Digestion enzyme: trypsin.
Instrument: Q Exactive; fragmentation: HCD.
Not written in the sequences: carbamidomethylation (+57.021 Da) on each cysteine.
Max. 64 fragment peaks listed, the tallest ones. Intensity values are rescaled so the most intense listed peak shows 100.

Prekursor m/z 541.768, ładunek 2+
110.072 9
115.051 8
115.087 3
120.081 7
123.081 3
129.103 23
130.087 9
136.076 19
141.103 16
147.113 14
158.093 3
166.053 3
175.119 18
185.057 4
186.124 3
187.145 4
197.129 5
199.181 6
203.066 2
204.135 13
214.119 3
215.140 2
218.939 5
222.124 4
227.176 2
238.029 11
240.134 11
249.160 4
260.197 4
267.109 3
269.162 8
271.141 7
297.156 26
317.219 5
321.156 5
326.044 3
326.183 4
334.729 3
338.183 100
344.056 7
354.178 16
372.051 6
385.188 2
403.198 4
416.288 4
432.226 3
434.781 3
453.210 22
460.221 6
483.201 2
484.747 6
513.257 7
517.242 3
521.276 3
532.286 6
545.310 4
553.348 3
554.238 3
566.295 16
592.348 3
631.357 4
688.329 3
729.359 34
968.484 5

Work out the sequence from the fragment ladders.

The precursor has m/z 541.768 and charge 2+, which gives a neutral mass of 1081.521 Da.

y ions, from the C-terminus, starting at water plus a proton (19.018):
y1 175.119: +156.101 = R
y2 338.183: +163.064 = Y
y3 453.210: +115.027 = D
y4 566.295: +113.085 = L/I
y5 729.359: +163.064 = Y
From the final y ion to the full peptide (MH+): 353.17 = a gap that this step does not resolve

From the N-terminus, the b series, with one proton (1.007) as its origin:
b? 354.178: +353.171 = a gap that this step does not resolve
b? 517.242: +163.064 = Y

Combined: <353.171>YLDYR. These steps give only the mass of each gap. L = Leu or Ile.

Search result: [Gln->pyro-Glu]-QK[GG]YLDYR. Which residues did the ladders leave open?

353.171 = [Gln->pyro-Glu]-QK[GG] (calculated 353.170)
Calculated mass 1081.519 Da; observed 1081.521 Da.

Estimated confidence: confident
Ions assigned: 338.183: y2, 729.359: y5, 453.210: y3, 136.076: imm(Y), 175.119: y1, 566.295: y4, 354.178: b2, 321.156: y2-17, 326.183: a2, 158.093: y1-17, 517.242: b3